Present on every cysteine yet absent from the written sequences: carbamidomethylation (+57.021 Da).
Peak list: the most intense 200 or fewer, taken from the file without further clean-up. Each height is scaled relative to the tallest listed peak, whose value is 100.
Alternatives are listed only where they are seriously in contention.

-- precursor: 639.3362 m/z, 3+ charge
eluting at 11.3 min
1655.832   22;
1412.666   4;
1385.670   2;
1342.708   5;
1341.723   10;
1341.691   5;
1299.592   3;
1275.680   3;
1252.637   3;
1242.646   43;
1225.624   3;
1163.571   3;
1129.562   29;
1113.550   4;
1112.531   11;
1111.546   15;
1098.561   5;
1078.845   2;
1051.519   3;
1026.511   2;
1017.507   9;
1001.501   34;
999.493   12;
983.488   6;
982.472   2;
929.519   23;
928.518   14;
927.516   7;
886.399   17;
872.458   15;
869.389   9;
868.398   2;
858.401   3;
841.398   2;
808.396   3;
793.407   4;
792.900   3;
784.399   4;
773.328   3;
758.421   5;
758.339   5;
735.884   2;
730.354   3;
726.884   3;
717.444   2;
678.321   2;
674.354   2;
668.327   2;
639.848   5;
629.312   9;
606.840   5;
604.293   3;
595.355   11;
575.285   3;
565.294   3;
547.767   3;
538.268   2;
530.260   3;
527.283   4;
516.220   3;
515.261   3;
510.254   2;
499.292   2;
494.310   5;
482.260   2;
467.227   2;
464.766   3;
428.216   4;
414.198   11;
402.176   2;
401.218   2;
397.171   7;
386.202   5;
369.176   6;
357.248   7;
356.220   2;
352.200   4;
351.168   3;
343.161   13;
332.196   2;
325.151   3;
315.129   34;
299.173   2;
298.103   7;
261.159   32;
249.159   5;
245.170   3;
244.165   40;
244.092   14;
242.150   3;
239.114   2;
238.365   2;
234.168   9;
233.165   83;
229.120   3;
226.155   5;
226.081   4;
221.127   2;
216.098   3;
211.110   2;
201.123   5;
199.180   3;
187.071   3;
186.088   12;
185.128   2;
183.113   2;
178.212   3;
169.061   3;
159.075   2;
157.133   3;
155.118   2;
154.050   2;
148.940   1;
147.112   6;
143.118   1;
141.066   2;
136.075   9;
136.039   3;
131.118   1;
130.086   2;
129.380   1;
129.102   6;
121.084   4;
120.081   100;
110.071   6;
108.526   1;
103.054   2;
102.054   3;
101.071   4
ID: FLANEVLQENYTHLPK (confidence 99%)
Mods: none; Chemical formula: C88H134N22O26; Calculated mass: 1914.9840 Da; Precursor mass error: +1.5 ppm; Explained intensity: 71%; Bonds covered: 14 of 15; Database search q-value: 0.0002; Stretches of unproven order: F1-L2
Peak annotations:
147.112 → y1
244.165 → y2
357.248 → y3
494.310 → y4
595.355 → y5
758.421 → y6
872.458 → y7
1001.501 → y8
1129.562 → y9
565.294 → y9++
1242.646 → y10
1341.723 → y11
735.884 → y12++
792.900 → y13++
1655.832 → y14
261.159 → b2
332.196 → b3
575.285 → b5
674.354 → b6
129.102 → y1-H2O
130.086 → y1-NH3
226.155 → y2-H2O
428.216 → y7-NH3++
983.488 → y8-H2O
1111.546 → y9-H2O
1112.531 → y9-NH3
1225.624 → y10-NH3
726.884 → y12-H2O++
784.399 → y13-NH3++
1026.511 → b9-H2O
233.165 → a2
157.133 → internal-LA-CO
185.128 → internal-LA
186.088 → internal-AN
201.123 → internal-EV-CO
216.098 → internal-NE-CO
226.081 → internal-NE-H2O
229.120 → internal-EV
239.114 → internal-TH
242.150 → internal-LQ
244.092 → internal-NE
299.173 → internal-LAN
315.129 → internal-ANE
325.151 → internal-NEV-H2O
343.161 → internal-NEV
352.200 → internal-THL
402.176 → internal-YTH
414.198 → internal-ANEV
515.261 → internal-YTHL
516.220 → internal-NYTH
101.071 → imm Q
102.054 → imm E
110.071 → imm H
120.081 → imm F
136.075 → imm Y
121.084 → imm F 13C
234.168 → a2 13C
245.170 → y2 13C
793.407 → y13++ 13C

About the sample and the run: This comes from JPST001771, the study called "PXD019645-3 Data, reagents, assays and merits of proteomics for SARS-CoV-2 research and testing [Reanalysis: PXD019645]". The sample: material: cells. Protease used: trypsin. Acquisition instrument: Orbitrap Fusion Lumos.